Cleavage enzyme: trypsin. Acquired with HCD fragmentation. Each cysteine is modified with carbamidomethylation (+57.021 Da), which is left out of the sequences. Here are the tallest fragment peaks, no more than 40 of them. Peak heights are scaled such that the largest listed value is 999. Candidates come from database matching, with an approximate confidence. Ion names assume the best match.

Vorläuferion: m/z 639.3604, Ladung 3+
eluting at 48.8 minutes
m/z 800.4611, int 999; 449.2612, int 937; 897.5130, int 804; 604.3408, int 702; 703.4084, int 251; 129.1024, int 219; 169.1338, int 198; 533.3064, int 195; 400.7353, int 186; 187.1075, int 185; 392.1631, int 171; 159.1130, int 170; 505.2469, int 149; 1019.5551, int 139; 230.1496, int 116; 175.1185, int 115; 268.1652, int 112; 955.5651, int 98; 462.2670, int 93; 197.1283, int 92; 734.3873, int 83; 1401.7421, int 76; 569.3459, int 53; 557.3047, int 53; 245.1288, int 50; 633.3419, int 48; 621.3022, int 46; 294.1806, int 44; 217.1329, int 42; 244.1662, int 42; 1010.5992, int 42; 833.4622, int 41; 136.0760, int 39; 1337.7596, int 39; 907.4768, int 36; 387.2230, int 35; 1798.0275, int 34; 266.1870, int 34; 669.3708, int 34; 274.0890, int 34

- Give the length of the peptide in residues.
  18 amino acid residues.

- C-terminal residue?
  Arginine, symbol R.

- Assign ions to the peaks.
  175.1185 y1; 462.2670 y4; 533.3064 y5; 604.3408 y6; 703.4084 y7; 800.4611 y8; 400.7353 y8²⁺; 897.5130 y9; 449.2612 y9²⁺; 1010.5992 y10; 1401.7421 y13; 187.1075 b2; 387.2230 b4; 1019.5551 b9; 1337.7596 y13-CH4SO; 268.1652 b3-H2O; 955.5651 b9-CH4SO; 159.1130 a2; 169.1338 int(PV-CO); 197.1283 int(PV); 217.1329 int(PF-CO); 230.1496 int(TK); 245.1288 int(PF); 294.1806 int(PPV); 392.1631 int(PFM[Oxidation]); 505.2469 int(PFM[Oxidation]L)

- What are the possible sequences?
  * VSVTKPFM[Oxidation]LPPVAASSLR (very high)

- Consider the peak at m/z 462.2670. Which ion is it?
  That peak, m/z 462.2670, is y4: the last 4 residues (SSLR), charge 1+.

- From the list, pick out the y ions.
  y1, y4, y5, y6, y7, y8, y9, y10 and y13.